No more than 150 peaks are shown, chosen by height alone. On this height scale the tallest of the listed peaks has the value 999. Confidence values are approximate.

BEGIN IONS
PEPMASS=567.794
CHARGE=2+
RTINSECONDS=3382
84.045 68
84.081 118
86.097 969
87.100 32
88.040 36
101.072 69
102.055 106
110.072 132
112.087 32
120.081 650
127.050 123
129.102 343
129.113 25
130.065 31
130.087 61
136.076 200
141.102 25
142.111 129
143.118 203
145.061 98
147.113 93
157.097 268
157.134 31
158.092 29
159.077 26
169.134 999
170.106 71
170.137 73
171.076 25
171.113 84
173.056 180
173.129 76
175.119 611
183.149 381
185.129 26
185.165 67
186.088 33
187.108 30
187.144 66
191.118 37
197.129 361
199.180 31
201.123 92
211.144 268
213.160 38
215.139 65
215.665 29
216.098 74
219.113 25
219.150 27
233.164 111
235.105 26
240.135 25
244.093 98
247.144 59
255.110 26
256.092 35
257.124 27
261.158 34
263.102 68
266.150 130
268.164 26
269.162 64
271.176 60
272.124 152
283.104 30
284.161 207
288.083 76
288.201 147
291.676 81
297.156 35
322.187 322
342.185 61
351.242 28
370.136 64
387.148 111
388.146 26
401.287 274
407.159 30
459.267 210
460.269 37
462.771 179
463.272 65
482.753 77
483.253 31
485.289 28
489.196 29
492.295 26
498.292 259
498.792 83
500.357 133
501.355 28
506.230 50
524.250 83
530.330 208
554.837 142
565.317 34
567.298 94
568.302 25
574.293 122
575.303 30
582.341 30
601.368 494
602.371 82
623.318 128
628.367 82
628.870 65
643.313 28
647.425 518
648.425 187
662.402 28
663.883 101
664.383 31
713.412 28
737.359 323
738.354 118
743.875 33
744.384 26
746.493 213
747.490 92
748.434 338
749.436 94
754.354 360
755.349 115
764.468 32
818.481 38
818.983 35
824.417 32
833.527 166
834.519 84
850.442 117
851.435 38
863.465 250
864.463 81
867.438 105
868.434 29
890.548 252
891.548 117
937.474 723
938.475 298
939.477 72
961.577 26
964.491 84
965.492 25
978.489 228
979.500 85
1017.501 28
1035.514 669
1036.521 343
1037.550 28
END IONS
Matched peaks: 84.05: imm E-H2O, 86.10: imm L/I, 87.10: imm L/I 13C, 88.04: imm D, 102.06: imm E, 112.09: imm R-NH3, 120.08: imm F, 129.10: a2, 129.11: imm R, 157.10: b2, 158.09: y1-NH3, 175.12: y1, 271.18: y2-NH3, 272.12: b3, 288.08: internal GDD, 288.20: y2, 387.15: b4, 401.29: y3, 530.33: y4, 601.37: y5, 602.37: y5 13C, 748.43: y6, 749.44: y6 13C, 863.47: y7, 864.46: y7 13C, 978.49: y8, 979.50: y8 13C, 1017.50: y9-H2O, 1035.51: y9, 1036.52: y9 13C
Assignment: VGDDFAELLR
Confidence in the match: 99%
Calculated monoisotopic mass: 1133.5717 Da
Backbone bonds with an ion: 9 of 9
Protein match: Cytochrome P450 (FRAAL3377, Q0RKD7)
Location: 201-210
Residues whose order the peaks leave open: none

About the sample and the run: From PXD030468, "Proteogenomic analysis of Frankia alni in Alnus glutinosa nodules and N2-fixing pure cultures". Organism: Frankia alni. Experimental condition: strain: ACN14a. The protease used was trypsin. The experiment used Q Exactive HF as its mass spectrometer.